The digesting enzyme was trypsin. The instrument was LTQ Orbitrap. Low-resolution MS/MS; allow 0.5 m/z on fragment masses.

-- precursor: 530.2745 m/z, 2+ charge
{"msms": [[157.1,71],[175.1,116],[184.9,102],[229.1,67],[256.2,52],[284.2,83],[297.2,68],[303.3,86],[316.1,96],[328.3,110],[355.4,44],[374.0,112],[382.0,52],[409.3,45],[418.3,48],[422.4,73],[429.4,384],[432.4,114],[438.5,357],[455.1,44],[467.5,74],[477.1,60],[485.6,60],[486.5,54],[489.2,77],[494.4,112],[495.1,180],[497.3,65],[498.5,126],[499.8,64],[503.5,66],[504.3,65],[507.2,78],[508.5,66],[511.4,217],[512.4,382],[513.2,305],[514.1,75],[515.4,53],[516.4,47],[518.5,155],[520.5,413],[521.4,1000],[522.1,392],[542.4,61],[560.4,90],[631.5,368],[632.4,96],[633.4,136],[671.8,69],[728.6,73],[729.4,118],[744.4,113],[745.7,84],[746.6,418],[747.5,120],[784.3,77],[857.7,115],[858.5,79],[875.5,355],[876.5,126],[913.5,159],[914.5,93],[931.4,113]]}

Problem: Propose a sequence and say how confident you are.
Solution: ALEDAQREK (confidence 0.99)

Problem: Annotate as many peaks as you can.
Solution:
y6^2+ 374.0
b4 429.4
y3 432.4
y7^2+ 438.5
y8^2+ 495.1
prec-H2O^2+ 521.4
y4-H2O 542.4
y4 560.4
y5 631.5
y5 13C 632.4
y6-H2O 728.6
y6-NH3 729.4
y6 746.6
y6 13C 747.5
b7 784.3
y7 875.5
y7 13C 876.5
b8 913.5
b8 13C 914.5

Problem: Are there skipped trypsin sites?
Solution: 1 in total, after R7.

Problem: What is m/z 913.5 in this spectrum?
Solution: m/z 913.5 corresponds to b8, i.e. the first 8 residues (ALEDAQRE), charge 1+.

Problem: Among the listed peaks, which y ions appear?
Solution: y3, y4, y5, y6, y7 and y8.

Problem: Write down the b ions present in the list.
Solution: b4, b7 and b8.